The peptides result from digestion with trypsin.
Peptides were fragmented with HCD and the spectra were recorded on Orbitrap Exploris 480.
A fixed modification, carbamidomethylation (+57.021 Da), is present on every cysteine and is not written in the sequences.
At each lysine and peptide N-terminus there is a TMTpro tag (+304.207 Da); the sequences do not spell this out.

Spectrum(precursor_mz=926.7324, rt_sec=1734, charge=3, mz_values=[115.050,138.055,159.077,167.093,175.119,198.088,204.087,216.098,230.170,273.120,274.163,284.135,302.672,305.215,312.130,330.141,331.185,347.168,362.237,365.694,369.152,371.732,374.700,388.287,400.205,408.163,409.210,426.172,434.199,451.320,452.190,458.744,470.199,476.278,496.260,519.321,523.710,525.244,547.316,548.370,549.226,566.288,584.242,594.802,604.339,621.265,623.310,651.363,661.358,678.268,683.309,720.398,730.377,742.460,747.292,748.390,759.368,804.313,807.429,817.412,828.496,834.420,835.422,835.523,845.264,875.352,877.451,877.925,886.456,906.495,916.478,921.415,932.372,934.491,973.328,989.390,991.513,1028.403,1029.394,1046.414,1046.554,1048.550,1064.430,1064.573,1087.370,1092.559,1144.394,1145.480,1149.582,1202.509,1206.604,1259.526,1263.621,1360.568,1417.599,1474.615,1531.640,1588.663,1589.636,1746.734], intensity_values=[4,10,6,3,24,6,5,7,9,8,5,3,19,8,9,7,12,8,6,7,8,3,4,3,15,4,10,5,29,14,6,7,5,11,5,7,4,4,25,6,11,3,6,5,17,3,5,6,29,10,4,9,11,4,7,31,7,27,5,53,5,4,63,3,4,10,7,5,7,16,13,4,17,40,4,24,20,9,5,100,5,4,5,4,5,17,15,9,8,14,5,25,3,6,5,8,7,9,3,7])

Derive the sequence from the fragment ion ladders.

Precursor neutral mass is 2777.175 Da (m/z 926.7324, charge state 3+).

The y series is read from the C-terminus and starts from water plus a proton (19.018):
y1 175.119: +156.101 = R
y3 347.168: +172.049 = a gap, perhaps D + G
y4 434.199: +87.031 = S
y5 549.226: +115.027 = D
y6 678.268: +129.042 = E
y7 845.264: +166.996 = S(+79.97)
y? 973.328: +128.064 = a gap, perhaps Q, or A + G
y? 1087.370: +114.042 = possibly N, or G + G
y? 1144.394: +57.024 = G
Subtracting the last y ion from MH+: 1633.79 = a gap of unknown composition

b series | from N-terminus | start H+ (1.007):
b1 362.237: +361.230 = G with the terminal +304.21
b? 476.278: +114.041 = possibly N, or G + G
b? 547.316: +71.038 = A
b? 604.339: +57.023 = G
b? 661.358: +57.019 = G
b? 748.390: +87.032 = S
b? 835.422: +87.032 = S
b? 934.491: +99.069 = V
b? 991.513: +57.022 = G
b? 1092.559: +101.046 = T
b? 1149.582: +57.023 = G
b? 1206.604: +57.022 = G
b? 1263.621: +57.017 = G

From b 1263.621, y 1144.394 and the neutral mass: 371.17 = a gap of unknown composition

Together the steps give G[114.041 Da]AGGSSVGTGGG[371.17 Da]G[114.042 Da][128.064 Da]S(ph)EDS[172.049 Da]R, with each open stretch written as its mass.

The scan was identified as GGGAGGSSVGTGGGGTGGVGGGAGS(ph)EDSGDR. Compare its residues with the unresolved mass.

The gap of 114.041 is GG, calculated 114.043.
The gap of 371.17 is GTGGV, calculated 371.180.
The gap of 114.042 is GG, calculated 114.043.
The gap of 128.064 is AG, calculated 128.059.
The gap of 172.049 is GD, calculated 172.048.
The peptide's calculated mass is 2777.181 Da.

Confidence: 99%
Fragment ions: {"internal-GG": 115.050, "internal-GT": 159.077, "y1": 175.119, "internal-GTG-18": 198.088, "internal-GTG": 216.098, "y2-17": 273.120, "whole tag": 305.215, "y3-17": 330.141, "y3": 347.168, "b1": 362.237, "y4": 434.199, "b3": 476.278, "a4": 519.321, "y12-98(2+)": 523.710, "b4": 547.316, "y5": 549.226, "b5": 604.339, "b6": 661.358, "y6": 678.268, "a7": 720.398, "b7-18": 730.377, "y7-98": 747.292, "b7": 748.390, "y8-98": 804.313, "a8": 807.429, "b8-18": 817.412, "b8": 835.422, "y7": 845.264, "y9-98": 875.352, "a9": 906.495, "b9-18": 916.478, "y10-98": 932.372, "b9": 934.491, "y9": 973.328, "y11-98": 989.390, "b10": 991.513, "y12-98": 1046.414, "a11": 1064.573, "y11": 1087.370, "b11": 1092.559, "y12": 1144.394, "y13-98": 1145.480, "b12": 1149.582, "y14-98": 1202.509, "b13": 1206.604, "y15-98": 1259.526, "b14": 1263.621, "y16-98": 1360.568, "y17-98": 1417.599, "y18-98": 1474.615, "y19-98": 1531.640, "y20-98": 1588.663, "y22-98": 1746.734}